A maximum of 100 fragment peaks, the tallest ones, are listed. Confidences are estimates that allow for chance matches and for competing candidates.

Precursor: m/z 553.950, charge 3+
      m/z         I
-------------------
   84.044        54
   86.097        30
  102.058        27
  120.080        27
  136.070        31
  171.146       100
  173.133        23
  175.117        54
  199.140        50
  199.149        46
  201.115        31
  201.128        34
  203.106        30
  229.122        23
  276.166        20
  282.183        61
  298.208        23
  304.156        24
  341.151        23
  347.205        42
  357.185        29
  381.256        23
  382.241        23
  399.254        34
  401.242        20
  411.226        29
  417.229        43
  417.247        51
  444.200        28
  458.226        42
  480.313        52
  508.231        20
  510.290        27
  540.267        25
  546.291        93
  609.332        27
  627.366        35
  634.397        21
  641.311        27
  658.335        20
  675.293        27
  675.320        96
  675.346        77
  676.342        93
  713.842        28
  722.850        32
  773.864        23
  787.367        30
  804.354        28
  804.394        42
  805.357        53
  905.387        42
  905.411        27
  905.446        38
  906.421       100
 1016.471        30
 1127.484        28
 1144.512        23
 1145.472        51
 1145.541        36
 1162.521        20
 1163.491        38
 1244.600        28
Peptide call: VVVTVEQTEEELER
P(correct): 0.99
Formula: C70H118N18O28
Calculated mass: 1658.8363 Da
Backbone bonds with an ion: 12 of 13
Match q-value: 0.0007
Species: Homo sapiens
Measured neutral mass: 1658.828 Da
Explained peaks:
ion	m/z
y1	175.117
y2	304.156
y3	417.247
y4	546.291
y5	675.320
y6	804.354
y7	905.411
y9	1162.521
b2	199.140
b3	298.208
b4	399.254
b6	627.366
y7-H2O++	444.200
y8-H2O++	508.231
y9-H2O	1144.512
y9-NH3	1145.472
y12-NH3++	722.850
b5-H2O	480.313
a2	171.146
immonium E-H2O	84.044
immonium L/I	86.097

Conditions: Species: Homo sapiens. The enzyme used for digestion was trypsin. Which instrument? TripleTOF 5600.